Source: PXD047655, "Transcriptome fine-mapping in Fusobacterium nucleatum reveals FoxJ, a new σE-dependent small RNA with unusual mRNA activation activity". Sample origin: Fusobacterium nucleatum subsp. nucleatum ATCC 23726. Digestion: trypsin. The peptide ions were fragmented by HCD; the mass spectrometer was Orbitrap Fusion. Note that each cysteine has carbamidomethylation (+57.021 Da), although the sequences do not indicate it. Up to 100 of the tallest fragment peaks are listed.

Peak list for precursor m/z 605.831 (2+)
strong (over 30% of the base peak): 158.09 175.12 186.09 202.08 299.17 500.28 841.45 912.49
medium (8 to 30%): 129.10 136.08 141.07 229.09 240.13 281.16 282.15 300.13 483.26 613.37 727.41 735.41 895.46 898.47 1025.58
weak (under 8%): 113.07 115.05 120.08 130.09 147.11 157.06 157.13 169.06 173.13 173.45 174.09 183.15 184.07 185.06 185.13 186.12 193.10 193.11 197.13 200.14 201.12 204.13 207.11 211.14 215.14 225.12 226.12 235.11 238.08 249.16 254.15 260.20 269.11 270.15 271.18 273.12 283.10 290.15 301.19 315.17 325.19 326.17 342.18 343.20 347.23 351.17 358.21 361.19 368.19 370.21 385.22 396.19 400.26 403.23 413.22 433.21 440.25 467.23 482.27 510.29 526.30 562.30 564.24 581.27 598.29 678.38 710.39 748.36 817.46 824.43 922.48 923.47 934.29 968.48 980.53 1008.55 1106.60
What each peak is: 500.28 [y4]; 912.49 [y8]; 186.09 [b2]; 158.09 [a2]; 175.12 [y1]; 299.17 [b3]; 841.45 [y7]; 483.26 [y4-NH3]; 1025.58 [y9]; 613.37 [y5]; 727.41 [y6]; 282.15 [b3-NH3]; 281.16 [b3-H2O]; 300.13 [internal-ANN]; 895.46 [y8-NH3]; 229.09 [internal-NN]; 413.22 [internal-LANN]; 157.13 [internal-AL-CO]; 824.43 [y7-NH3]; 183.15 [internal-IP-CO]; 185.13 [internal-AL]; 290.15 [y2]; 211.14 [internal-IP]; 271.18 [a3]; 273.12 [y2-NH3]; 342.18 [internal-NNI]; 326.17 [internal-PID]; 581.27 [b6-NH3]; 370.21 [b4]; 482.27 [y4-H2O]; 710.39 [y6-NH3]; 385.22 [y3-H2O]; 403.23 [y3]; 1008.55 [y9-NH3]; 169.06 [b2-NH3]; 598.29 [b6]; 325.19 [internal-NIP]; 467.23 [b5-NH3]
Candidate: NALANNIPIDR - almost certain, 99%
Molecular formula: C51H87N17O17
Calculated monoisotopic mass: 1209.6466 Da
Bonds covered: 9 of 10
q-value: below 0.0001
Measured neutral mass: 1209.647 Da
Stretches of unproven order: N1-A2